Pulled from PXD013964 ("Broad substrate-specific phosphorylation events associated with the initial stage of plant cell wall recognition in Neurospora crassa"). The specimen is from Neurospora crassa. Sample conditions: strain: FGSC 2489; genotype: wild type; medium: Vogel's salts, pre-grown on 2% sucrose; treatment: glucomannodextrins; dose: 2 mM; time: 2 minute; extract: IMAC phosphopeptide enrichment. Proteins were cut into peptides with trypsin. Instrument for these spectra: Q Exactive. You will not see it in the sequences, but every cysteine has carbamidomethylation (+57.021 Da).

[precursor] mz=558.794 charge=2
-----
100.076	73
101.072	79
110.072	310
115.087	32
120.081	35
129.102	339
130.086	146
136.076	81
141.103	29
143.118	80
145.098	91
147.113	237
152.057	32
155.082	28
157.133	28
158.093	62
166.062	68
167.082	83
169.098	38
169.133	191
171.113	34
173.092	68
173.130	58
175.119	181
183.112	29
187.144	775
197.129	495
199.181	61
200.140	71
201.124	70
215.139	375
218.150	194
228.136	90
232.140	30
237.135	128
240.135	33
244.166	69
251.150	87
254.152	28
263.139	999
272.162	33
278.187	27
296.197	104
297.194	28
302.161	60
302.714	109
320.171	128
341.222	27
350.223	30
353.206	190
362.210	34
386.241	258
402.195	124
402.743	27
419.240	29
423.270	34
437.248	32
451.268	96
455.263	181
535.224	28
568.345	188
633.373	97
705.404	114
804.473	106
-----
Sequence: TLVHLS[+79.9663]PAAK - 99%
PTMs: phosphorylation on S6; Molecular formula: C47H82N13O16P; Calculated mass: 1115.5740 Da; Cleavages seen: 6 of 9; Protein match: DNA topoisomerase 2 (NCU06338, V5IMJ3); Precursor neutral mass: 1115.573 Da; Order not shown by the fragments: T1-L2, L5-S6, P7-A8
Peaks accounted for: 110.072 (imm H), 129.102 (y1-H2O), 130.086 (y1-NH3), 141.103 (internal PA-CO), 147.113 (y1), 169.098 (internal PA), 187.144 (a2), 197.129 (b2-H2O), 200.140 (y2-H2O), 201.124 (y2-NH3), 215.139 (b2), 218.150 (y2), 228.136 (y5-H3PO4++), 237.135 (internal VH), 240.135 (internal PAA), 251.150 (internal HL), 272.162 (y3-NH3), 296.197 (b3-H2O), 353.206 (y7-H3PO4++), 386.241 (y4), 402.195 (y7++), 402.743 (y8-H3PO4++), 423.270 (a4), 451.268 (b4), 455.263 (y5-H3PO4), 535.224 (y5-H2O), 568.345 (y6-H3PO4), 633.373 (b6-H3PO4), 705.404 (y7-H3PO4), 804.473 (y8-H3PO4)